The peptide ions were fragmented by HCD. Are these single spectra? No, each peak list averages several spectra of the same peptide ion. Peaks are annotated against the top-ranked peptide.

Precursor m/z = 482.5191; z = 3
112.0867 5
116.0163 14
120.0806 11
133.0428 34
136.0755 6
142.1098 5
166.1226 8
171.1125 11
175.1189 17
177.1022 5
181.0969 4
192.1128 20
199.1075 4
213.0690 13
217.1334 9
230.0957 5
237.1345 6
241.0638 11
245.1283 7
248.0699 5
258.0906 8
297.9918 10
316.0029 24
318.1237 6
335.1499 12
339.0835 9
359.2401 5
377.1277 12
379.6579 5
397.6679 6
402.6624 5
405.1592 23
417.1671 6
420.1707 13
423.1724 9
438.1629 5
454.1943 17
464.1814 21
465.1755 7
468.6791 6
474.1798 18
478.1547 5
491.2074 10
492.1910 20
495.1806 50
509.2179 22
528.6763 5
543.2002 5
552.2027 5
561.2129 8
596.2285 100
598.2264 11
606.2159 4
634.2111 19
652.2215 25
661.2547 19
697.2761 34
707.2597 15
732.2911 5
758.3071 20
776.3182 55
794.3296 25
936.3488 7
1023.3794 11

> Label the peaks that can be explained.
[(175.1189, "y1+"), (335.1499, "y2+"), (495.1806, "y3+"), (596.2285, "y4+"), (697.2761, "y5+"), (794.3296, "y6+"), (397.6679, "y6++"), (258.0906, "b2+"), (405.1592, "b3+"), (492.1910, "b4+"), (652.2215, "b5+"), (318.1237, "y2-NH3+"), (478.1547, "y3-NH3+"), (776.3182, "y6-H2O+"), (936.3488, "y7-H2O+"), (468.6791, "y7-H2O++"), (1023.3794, "y8-H2O+"), (474.1798, "b4-H2O+"), (634.2111, "b5-H2O+"), (133.0428, "a1+"), (230.0957, "a2+"), (171.1125, "internal PT-CO"), (181.0969, "internal PT-H2O"), (199.1075, "internal PT"), (217.1334, "internal PF-CO"), (245.1283, "internal PF"), (248.0699, "internal SC[Carbamidomethyl]"), (112.0867, "immonium R-NH3"), (120.0806, "immonium F")]

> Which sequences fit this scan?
{"C[Carbamidomethyl]PFSC[Carbamidomethyl]PTTC[Carbamidomethyl]C[Carbamidomethyl]R": "99%"}

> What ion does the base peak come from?
Ion: y4+. m/z: 596.2285. Corresponds to the last 4 residues (TCCR), charge 1+.

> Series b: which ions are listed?
b2, b3, b4 and b5.

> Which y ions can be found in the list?
y1, y2, y3, y4, y5 and y6.

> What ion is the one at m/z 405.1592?
The annotation at m/z 405.1592 is b3+, which stands for the first 3 residues (CPF), charge 1+.